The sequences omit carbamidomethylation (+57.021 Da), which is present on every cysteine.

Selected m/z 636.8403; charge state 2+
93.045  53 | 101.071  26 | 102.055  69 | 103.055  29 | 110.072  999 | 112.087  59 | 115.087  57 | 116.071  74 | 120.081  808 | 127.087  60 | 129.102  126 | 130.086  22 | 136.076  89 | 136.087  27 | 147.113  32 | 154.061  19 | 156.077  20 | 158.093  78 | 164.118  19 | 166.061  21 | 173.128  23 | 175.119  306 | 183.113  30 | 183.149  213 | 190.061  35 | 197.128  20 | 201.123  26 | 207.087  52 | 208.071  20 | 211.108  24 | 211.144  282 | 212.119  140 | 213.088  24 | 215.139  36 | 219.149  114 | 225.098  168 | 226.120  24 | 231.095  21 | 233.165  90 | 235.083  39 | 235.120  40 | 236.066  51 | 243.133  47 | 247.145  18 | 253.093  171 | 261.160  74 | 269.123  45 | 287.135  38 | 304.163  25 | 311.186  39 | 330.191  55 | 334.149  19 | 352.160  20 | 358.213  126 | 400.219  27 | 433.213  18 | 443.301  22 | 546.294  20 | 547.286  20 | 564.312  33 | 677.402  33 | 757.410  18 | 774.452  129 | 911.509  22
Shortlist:
  FVDHPLFLER (confidence 99%)
Modified residues: none
Chemical formula: C61H89N15O15
Error: -0.2 ppm
Share of listed intensity explained: 74%
Bonds covered: 7 of 9
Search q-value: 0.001
Cleavage: one end was not made by the enzyme
Order not fixed by the main ion series: F1-V2, F7-L8
Fragment annotation: E immonium at 102.055 | H immonium at 110.072 | R-NH3 immonium at 112.087 | F immonium at 120.081 | y1-NH3 at 158.093 | y1 at 175.119 | int(PL-CO) at 183.149 | int(PL) at 211.144 | int(LE-CO) at 215.139 | a2 at 219.149 | int(DH-CO) at 225.098 | int(LF-CO) at 233.165 | int(HP) at 235.120 | int(LE) at 243.133 | b2 at 247.145 | int(DH) at 253.093 | int(LF) at 261.160 | y2-NH3 at 287.135 | y2 at 304.163 | int(VDH) at 352.160 | int(PLF) at 358.213 | y3-NH3 at 400.219 | y4-NH3 at 547.286 | y4 at 564.312 | y5 at 677.402 | y6 at 774.452 | y7 at 911.509

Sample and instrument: Digest: trypsin. Fragmentation = HCD.